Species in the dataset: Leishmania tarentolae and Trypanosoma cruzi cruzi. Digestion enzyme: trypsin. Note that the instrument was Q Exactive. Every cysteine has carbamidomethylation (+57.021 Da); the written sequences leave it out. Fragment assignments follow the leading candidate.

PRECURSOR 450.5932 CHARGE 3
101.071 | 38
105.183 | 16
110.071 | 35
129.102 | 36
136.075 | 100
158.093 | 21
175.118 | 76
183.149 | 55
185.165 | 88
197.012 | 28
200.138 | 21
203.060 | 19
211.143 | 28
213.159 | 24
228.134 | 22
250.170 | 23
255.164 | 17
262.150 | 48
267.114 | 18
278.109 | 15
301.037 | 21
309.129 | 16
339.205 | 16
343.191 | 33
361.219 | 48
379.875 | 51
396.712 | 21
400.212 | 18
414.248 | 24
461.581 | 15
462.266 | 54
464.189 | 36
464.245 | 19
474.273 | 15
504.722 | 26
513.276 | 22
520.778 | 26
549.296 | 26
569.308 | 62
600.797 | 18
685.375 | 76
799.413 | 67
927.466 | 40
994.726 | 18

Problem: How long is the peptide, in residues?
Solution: The peptide is 12 residues long.

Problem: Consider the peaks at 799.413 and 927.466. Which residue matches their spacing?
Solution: Delta = 128.053; match: glutamine (Q) (residue mass 128.059).

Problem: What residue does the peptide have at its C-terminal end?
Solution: It is arginine (R).

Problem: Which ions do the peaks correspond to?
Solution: 175.118: y1 | 474.273: y4 | 685.375: y6 | 343.191: y6^2 | 799.413: y7 | 400.212: y7^2 | 927.466: y8 | 464.245: y8^2 | 520.778: y9^2 | 569.308: y10^2 | 379.875: y10^3 | 213.159: b2 | 158.093: y1-17 | 185.165: a2 | 101.071: Imm-Q

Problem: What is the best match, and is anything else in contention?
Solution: VLPLQNPNNGKR
Match confidence: near certain, 99%